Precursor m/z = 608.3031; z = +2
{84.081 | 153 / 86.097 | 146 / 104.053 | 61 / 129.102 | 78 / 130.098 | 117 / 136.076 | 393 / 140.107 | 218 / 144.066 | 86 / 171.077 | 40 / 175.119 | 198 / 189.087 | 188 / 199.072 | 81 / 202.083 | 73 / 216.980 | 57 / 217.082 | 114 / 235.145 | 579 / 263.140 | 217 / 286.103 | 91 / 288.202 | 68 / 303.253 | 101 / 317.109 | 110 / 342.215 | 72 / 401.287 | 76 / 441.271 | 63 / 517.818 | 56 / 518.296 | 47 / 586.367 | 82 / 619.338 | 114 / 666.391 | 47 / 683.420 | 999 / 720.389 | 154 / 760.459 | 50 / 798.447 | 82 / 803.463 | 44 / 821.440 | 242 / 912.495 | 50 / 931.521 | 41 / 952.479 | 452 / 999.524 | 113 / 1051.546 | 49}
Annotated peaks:
175.119: y1 +R
288.202: y2 +L
401.287: y3 +L
586.367: y5 +GQ
683.420: y6 +P
342.215: y6²⁺
798.447: y7 +D
912.495: y8 +N
999.524: y9 +S
217.082: b2 +DT
666.391: y6-NH3
199.072: b2-H2O
286.103: b3-H2O
189.087: a2
202.083: SN internal
317.109: SND internal
86.097: imm(L/I)
Proposed sequence: DTSNDPGQLLR
Confidence: almost certain, 99%
Mods: none
Molecular formula: C49H82N16O20
Theoretical neutral mass: 1214.5891 Da
Error: +2.1 ppm
Matched intensity: 43%
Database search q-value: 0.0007
Neutral mass: 1214.592 Da
Order taken from the database: D1-T2, G7-Q8

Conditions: The sample under study is from Homo sapiens. Recorded for this sample: run type: blank. Enzyme: trypsin. Instrument: Q Exactive HF (fragmentation by HCD).